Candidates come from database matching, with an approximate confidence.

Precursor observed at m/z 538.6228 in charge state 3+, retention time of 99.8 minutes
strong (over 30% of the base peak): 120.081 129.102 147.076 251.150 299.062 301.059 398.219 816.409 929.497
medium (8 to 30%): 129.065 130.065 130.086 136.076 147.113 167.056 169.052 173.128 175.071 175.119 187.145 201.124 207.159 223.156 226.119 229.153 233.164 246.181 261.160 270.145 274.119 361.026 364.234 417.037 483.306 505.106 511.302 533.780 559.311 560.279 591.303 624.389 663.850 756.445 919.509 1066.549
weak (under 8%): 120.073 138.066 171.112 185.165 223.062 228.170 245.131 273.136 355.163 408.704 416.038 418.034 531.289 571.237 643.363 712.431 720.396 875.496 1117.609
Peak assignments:
  147.113 y1 +K
  246.181 y2 +V
  591.303 y5 +ESE
  816.409 y7 +PQ
  408.704 y7 2+
  929.497 y8 +L
  1066.549 y9 +H
  533.780 y9 2+
  663.850 y11 2+ +FL
  720.396 y12 2+ +I
  175.071 b2 +SS
  129.102 y1-H2O
  130.086 y1-NH3
  228.170 y2-H2O
  229.153 y2-NH3
  270.145 b3-H2O
  147.076 a2
  355.163 int. PQE
  364.234 int. LHL
  398.219 int. FLH
  511.302 int. IFLH
  571.237 int. PQESE
  120.081 immonium F
Sequence: SSIFLHLPQESEVK
Reliability: secure
Theoretical neutral mass: 1612.8461 Da
Precursor error: +0.3 ppm
Explained intensity: 50%
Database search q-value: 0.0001
Protein: Protein RAE1 (RAE1, Q38942)
Protein positions: 325-338
Precursor neutral mass: 1612.847 Da

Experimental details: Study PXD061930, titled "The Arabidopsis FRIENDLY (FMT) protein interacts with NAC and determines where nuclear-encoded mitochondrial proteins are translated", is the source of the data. The sample was sourced from Arabidopsis thaliana. Recorded for this sample: material: seedlings; time: 8 days growth, 6 h biotin labelling; medium: liquid medium; extract: streptavidin-purified biotinylated proteins, on-bead trypsin digest. Peptides were produced with trypsin as the protease. MS instrument: Q Exactive Plus.